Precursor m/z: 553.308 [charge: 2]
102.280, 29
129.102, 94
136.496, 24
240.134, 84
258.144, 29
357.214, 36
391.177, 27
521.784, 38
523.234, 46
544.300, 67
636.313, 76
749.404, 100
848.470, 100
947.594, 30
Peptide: EKVLLSDSSK [90%]
Calculated mass: 1104.6027 Da; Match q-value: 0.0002; Precursor neutral mass: 1104.601 Da
Annotation:
102.280, 29 <?>
129.102, 94 <y1-H2O>
136.496, 24 <?>
240.134, 84 <b2-H2O>
258.144, 29 <b2>
357.214, 36 <b3>
391.177, 27 <?>
521.784, 38 <?>
523.234, 46 <y5>
544.300, 67 <precursor-H2O++>
636.313, 76 <y6>
749.404, 100 <y7>
848.470, 100 <y8>
947.594, 30 <?>

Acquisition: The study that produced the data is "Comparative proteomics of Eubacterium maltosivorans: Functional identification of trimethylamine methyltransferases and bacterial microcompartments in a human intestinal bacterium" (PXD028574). The sample analysed here came from Eubacterium maltosivorans. Sample details: material: cells; medium: basal medium with 2.5 g/L peptone and 2.5 g/L yeast extract; time: late exponential phase. The peptides come from proteins digested with trypsin. Acquired on Orbitrap Exploris 480 with HCD.